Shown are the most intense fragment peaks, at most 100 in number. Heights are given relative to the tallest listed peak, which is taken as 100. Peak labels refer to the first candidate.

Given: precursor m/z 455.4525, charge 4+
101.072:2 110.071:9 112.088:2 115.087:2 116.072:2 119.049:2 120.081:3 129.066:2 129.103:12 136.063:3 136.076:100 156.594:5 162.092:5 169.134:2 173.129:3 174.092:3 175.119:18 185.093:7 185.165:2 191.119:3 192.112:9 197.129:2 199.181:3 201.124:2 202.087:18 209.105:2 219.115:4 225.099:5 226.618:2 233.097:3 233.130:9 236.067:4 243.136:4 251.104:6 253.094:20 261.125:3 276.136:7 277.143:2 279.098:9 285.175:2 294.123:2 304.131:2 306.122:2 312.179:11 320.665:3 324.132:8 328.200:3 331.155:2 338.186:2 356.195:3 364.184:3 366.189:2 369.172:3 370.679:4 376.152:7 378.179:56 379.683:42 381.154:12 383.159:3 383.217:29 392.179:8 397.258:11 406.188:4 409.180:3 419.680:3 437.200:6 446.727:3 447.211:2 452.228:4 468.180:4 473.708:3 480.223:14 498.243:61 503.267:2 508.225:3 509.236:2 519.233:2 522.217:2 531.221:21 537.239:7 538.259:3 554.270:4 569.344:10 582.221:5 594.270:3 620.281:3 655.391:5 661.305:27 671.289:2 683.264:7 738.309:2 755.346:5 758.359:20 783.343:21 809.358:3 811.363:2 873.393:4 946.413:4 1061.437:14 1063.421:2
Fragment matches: 175.119 (y1+ +R), 312.179 (y2+ +H), 156.594 (y2++), 383.217 (y3+ +A), 192.112 (y3++), 498.243 (y4+ +D), 661.305 (y5+ +Y), 331.155 (y5++), 758.359 (y6+ +P), 379.683 (y6++), 873.393 (y7+ +D), 437.200 (y7++), 253.094 (b2+ +DH), 324.132 (b3+ +A), 381.154 (b4+ +G), 480.223 (b5+ +V), 537.239 (b6+ +G), 620.281 (b7+ +T[-18.0106]), 783.343 (b8+ +Y), 392.179 (b8++), 946.413 (b9+ +Y), 473.708 (b9++), 1061.437 (b10+ +D), 531.221 (b10++), 366.189 (y3-NH3+), 370.679 (y6-H2O++), 306.122 (b3-H2O+), 519.233 (b6-H2O+), 522.217 (b10-H2O++), 225.099 (a2+), 452.228 (a5+), 755.346 (a8+), 101.072 (internal AG-CO), 129.066 (internal AG), 209.105 (internal HA), 233.130 (internal PY-CO), 251.104 (internal YD-CO), 261.125 (internal PY), 279.098 (internal YD), 304.131 (internal GT[-18.0106]Y), 376.152 (internal YDP), 110.071 (H immonium), 112.088 (R-NH3 immonium), 136.076 (Y immonium)
ID: DHAGVGT[-18.0106]YYDPYDAHR (85%) / other (15%)
PTMs: dehydration on T7
Precursor error: +2.8 ppm
Matched intensity: 67%
Order not fixed by the main ion series: D1-H2

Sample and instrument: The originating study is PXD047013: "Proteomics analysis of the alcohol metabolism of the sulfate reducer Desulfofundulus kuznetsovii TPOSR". Species of origin: Desulfofundulus sp. TPOSR. Proteolysis: trypsin. Acquired on Orbitrap Exploris 480 with HCD.